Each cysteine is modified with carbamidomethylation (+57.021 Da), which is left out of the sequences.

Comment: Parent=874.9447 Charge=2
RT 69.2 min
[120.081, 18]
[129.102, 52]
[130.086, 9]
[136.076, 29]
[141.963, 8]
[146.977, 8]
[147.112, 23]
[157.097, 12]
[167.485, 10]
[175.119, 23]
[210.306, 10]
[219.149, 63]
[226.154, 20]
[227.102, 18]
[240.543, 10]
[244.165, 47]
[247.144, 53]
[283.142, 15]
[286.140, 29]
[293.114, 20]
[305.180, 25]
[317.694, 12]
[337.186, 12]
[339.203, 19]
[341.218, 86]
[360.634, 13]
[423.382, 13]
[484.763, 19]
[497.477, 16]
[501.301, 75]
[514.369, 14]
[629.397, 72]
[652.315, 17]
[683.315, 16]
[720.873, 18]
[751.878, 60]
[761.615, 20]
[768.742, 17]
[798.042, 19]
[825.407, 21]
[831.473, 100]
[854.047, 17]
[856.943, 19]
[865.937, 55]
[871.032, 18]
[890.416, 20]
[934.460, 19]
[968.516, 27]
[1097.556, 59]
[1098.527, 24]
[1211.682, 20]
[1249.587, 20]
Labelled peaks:
120.08 → imm(F)
129.10 → y1-H2O+
130.09 → y1-NH3+
136.08 → imm(Y)
147.11 → y1+
157.10 → internal-VG
219.15 → a2+
226.15 → internal-KP
247.14 → b2+
293.11 → internal-YE
305.18 → y3+
484.76 → y9++
501.30 → y5+
629.40 → y6+
751.88 → y13++
825.41 → y14++
865.94 → parent-H2O++
968.52 → y9+
1097.56 → y10+
Best hit: VFYELQ(+0.98)HSDKPVGTK
Est. probability: 0.99
Modifications: deamidation on Q6
Molecular formula: C80H121N19O25
Calculated monoisotopic mass: 1747.8781 Da
Matched intensity: 49%
Protein: Ubiquitin carboxyl-terminal hydrolase 7 (USP7, Q93009)
Location: 263-277
Observed mass: 1747.875 Da
Order not fixed by the main ion series: Y3-L5, H7-D9, P11-V12, G13-T14

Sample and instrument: The biological material was derived from Homo sapiens. Recorded for this sample: run type: fraction series; strain: HEK293; material: cells; dose: 250 µg peptide; fraction: 06. Enzyme: trypsin. Method used for fragmentation: HCD.